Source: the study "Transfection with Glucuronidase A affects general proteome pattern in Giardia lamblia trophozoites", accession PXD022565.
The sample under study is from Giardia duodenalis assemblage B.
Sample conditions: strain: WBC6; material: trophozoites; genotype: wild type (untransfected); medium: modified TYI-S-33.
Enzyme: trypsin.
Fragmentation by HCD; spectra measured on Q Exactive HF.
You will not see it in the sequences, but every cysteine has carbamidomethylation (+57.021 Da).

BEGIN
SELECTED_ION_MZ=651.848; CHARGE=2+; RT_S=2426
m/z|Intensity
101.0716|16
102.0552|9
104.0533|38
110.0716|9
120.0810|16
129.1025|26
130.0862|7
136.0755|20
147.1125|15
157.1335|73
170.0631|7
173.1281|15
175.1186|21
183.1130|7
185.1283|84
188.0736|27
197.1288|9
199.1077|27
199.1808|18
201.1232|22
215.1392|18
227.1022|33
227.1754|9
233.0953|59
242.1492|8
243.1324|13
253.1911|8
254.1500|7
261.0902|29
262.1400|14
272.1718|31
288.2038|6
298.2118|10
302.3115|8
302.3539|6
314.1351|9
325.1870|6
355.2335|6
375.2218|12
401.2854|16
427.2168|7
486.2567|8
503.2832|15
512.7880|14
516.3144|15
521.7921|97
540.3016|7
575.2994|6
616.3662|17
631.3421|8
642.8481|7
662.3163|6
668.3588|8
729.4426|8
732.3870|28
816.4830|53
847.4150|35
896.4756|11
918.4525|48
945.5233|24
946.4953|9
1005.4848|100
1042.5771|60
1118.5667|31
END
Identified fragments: 157.13 (a2) | 175.12 (y1) | 185.13 (b2) | 288.20 (y2) | 298.21 (b3) | 401.29 (y3) | 516.31 (y4) | 631.34 (y5) | 642.85 (precursor-H2O++) | 732.39 (y6) | 847.42 (y7) | 918.45 (y8) | 1005.48 (y9) | 1118.57 (y10)
Possible sequences: {"ALLSADTDDLLR": "near certain"}
Explained intensity: 34%
Bond coverage: 10 of 11
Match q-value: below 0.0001